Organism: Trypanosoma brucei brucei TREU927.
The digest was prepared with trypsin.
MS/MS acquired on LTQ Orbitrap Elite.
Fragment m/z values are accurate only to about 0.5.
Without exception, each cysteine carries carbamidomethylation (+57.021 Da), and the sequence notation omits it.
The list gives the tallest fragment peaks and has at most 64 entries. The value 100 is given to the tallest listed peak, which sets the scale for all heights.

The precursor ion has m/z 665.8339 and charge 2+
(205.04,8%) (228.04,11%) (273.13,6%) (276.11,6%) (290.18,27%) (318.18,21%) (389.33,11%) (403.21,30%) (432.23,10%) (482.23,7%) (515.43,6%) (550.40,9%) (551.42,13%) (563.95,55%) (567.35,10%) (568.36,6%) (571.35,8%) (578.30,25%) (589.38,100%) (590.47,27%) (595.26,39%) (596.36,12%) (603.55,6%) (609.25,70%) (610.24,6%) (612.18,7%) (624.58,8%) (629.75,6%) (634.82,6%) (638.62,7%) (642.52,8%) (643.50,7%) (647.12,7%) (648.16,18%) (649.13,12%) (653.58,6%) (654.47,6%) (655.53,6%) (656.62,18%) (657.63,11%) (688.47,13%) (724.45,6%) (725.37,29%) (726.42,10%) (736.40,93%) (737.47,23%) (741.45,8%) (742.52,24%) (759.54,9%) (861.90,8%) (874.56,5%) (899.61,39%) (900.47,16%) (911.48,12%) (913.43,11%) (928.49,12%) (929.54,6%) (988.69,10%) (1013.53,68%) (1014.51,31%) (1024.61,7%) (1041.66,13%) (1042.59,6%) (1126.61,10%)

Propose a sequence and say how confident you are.
GFINYFWLDR
Confidence: confident, 99%
Other candidates: none found

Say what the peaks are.
403.21: y3; 589.38: y4; 736.40: y5; 899.61: y6; 1013.53: y7; 1126.61: y8; 563.95: y8(2+); 205.04: b2; 318.18: b3; 432.23: b4; 595.26: b5; 742.52: b6; 928.49: b7; 1041.66: b8; 273.13: y2-NH3; 571.35: y4-H2O; 578.30: b5-NH3; 724.45: b6-H2O; 725.37: b6-NH3; 911.48: b7-NH3; 1024.61: b8-NH3; 567.35: a5; 290.18: y2 or a3; 590.47: y4+i; 596.36: b5+i; 726.42: b6-NH3+i; 737.47: y5+i; 900.47: y6+i; 929.54: b7+i; 1014.51: y7+i; 1042.59: b8+i

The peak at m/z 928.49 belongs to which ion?
Ion: b7. m/z: 928.49. Corresponds to the first 7 residues (GFINYFW), charge 1+.

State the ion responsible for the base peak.
m/z 589.38, ion y4, the last 4 residues (WLDR), charge 1+.

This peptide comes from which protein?
TRUD domain-containing protein (Tb11.02.3800, Q385G9), residues 262 to 271.

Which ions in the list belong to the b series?
b2, b3, b4, b5, b6, b7 and b8.